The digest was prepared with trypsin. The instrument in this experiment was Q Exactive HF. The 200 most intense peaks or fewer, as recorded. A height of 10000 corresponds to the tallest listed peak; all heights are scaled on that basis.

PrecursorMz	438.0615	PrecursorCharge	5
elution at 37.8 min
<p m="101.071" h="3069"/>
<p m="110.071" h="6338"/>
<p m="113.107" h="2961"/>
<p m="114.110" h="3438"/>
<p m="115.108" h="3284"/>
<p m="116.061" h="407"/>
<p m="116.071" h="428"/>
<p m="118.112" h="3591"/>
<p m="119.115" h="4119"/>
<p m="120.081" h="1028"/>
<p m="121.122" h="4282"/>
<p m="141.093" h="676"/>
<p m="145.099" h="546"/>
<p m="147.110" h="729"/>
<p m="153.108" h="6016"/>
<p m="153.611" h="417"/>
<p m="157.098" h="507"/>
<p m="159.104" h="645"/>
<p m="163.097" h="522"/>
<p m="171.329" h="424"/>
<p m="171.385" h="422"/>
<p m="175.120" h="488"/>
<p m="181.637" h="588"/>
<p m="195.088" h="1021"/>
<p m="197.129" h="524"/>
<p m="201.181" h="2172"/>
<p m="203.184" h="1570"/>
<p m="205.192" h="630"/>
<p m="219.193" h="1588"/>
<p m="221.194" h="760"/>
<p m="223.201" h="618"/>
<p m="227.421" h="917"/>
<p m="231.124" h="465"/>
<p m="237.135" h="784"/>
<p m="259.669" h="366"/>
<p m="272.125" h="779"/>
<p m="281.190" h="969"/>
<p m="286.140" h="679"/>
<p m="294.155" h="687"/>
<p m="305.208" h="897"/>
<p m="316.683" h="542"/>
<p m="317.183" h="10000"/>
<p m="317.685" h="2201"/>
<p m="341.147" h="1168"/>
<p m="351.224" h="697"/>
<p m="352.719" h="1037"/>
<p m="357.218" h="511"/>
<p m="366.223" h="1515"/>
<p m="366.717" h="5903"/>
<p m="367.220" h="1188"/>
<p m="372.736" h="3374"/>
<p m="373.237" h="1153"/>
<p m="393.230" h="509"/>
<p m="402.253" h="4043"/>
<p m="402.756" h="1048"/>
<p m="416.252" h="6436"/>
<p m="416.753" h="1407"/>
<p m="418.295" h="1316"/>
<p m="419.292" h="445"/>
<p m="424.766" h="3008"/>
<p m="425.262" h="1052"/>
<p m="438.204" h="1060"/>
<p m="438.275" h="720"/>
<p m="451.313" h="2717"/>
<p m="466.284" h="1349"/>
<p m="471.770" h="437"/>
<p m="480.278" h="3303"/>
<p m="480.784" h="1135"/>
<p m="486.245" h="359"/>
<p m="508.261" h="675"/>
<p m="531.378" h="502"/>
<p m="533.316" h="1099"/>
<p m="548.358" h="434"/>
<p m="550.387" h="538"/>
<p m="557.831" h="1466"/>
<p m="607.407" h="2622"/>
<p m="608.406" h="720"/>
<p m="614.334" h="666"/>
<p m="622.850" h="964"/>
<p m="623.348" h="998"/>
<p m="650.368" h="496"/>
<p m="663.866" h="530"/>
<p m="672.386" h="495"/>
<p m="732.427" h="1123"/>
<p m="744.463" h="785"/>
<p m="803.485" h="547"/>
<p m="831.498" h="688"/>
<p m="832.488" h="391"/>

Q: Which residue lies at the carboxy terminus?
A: That is lysine (K).

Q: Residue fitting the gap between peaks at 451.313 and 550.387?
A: The match is valine (V): gap 99.074, residue mass 99.068.

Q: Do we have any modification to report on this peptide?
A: Yes, an iTRAQ 8-plex tag on the N-terminus and an iTRAQ 8-plex tag on K15.

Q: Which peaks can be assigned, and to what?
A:
  101.071 imm. Q
  110.071 imm. H
  113.107 tag reporter
  114.110 tag reporter
  115.108 tag reporter
  118.112 tag reporter
  119.115 tag reporter
  121.122 tag reporter
  157.098 internal GV
  195.088 internal HG
  237.135 internal VH
  259.669 b2 2+
  272.125 internal GDV
  286.140 internal LGD
  294.155 internal VHG
  317.183 b3 2+
  317.685 b3 2+ isotope
  366.717 b4 2+
  367.220 b4 2+ isotope
  372.736 y4 2+
  373.237 y4 2+ isotope
  416.252 b5 2+
  416.753 b5 2+ isotope
  451.313 y1
  471.770 b6-NH3 2+
  480.278 b6 2+
  480.784 b6 2+ isotope
  550.387 y2
  557.831 y8 2+
  607.407 y3
  608.406 y3 isotope
  614.334 b9-NH3 2+
  622.850 b9 2+
  623.348 b9 2+ isotope
  663.866 b10-NH3 2+
  672.386 b10 2+
  732.427 b4
  744.463 y4
  831.498 b5

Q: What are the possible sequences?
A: (+304.21)-GRDVVQLGDVVHGVK(+304.21) 99%

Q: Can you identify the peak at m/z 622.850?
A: m/z 622.850 = b9 2+; the first 9 residues (GRDVVQLGD), charge 2+.